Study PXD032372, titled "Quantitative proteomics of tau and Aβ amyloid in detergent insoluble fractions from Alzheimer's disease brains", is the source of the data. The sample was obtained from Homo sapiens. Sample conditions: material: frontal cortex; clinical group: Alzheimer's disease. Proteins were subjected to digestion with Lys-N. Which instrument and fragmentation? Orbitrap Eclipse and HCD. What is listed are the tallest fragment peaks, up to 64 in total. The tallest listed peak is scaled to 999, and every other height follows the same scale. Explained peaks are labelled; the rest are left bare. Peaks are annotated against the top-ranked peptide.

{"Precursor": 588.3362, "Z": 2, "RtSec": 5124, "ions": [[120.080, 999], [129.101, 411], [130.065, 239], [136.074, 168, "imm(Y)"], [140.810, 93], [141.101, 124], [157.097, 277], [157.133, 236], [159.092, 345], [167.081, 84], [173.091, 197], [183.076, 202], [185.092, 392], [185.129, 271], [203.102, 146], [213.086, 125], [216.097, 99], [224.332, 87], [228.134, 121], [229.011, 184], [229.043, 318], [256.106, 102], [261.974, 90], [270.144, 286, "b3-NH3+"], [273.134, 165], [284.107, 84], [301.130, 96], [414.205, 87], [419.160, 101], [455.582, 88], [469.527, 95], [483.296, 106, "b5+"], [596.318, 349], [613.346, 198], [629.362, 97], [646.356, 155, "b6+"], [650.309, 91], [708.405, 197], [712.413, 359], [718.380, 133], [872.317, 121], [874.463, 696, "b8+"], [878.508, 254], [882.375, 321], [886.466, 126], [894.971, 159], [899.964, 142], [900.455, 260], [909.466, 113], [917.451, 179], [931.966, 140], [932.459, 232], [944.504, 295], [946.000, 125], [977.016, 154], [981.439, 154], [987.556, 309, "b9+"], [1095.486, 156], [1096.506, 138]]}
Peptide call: KASPVYLDILG, 90%
Molecular formula: C55H90N12O16; Monoisotopic mass: 1174.6598 Da; Precursor error: -1.6 ppm; Bonds covered: 4 of 10; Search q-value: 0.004; Source protein: BDNF/NT-3 growth factors receptor (NTRK2, Q16620); Location: 812-822